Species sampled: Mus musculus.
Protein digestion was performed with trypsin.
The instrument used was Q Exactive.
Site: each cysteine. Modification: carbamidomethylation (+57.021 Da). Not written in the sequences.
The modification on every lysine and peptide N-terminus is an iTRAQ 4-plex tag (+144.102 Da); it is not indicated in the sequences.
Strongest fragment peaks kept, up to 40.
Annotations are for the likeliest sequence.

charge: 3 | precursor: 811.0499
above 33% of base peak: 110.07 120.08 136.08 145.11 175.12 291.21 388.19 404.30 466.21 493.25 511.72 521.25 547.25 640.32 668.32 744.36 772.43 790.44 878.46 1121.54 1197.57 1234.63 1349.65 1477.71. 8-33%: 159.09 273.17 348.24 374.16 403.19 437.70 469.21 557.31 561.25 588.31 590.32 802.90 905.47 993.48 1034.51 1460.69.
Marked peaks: 175.12: y1 +R | 590.32: y5 | 790.44: y7 +SL | 905.47: y8 +D | 1034.51: y9 +E | 1197.57: y10 +Y | 521.25: b3 +DNF | 668.32: b4 +F | 403.19: b5++ +H | 511.72: b7++ +CG | 561.25: b8++ +V | 772.43: y7-H2O | 493.25: a3 | 640.32: a4 | 110.07: Imm-H | 120.08: Imm-F | 136.08: Imm-Y | 145.11: cleaved tag
Best match: DNFFHCGVLYEDSLSSQIR, probability 99%
Explained intensity: 51% | Bonds covered: 11 of 18 | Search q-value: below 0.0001 | Species: Mus musculus